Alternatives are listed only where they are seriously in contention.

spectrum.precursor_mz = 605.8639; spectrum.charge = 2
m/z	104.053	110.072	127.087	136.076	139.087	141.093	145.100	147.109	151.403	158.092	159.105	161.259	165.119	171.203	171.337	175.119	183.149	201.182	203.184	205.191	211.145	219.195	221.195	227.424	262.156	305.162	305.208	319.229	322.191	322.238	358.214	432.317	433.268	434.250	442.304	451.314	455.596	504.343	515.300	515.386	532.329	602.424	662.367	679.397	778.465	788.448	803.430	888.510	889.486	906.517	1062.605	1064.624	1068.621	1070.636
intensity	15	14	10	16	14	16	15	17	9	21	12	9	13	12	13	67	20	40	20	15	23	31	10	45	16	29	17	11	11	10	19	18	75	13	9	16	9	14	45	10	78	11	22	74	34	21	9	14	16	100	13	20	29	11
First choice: [+304.2054]-QVFPLFR
Match probability: 70%
Peak annotations: y4 (532.329) | b1 (433.268) | b3 (679.397) | y1 (175.119) | y4-17 (515.300) | y6 (778.465) | y2-17 (305.162) | y5-17 (662.367) | y1-17 (158.092) | FPL internal (358.214) | a2 (504.343) | y2 (322.191)

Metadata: Sampled organism(s): Capra hircus. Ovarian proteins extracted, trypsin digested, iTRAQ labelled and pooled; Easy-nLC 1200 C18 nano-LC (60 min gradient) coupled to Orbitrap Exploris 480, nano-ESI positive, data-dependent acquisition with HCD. Sample details: strain: Anhui white goat; material: ovary; itraq mix: prepubertal and pubertal ovaries. Proteins were subjected to digestion with trypsin.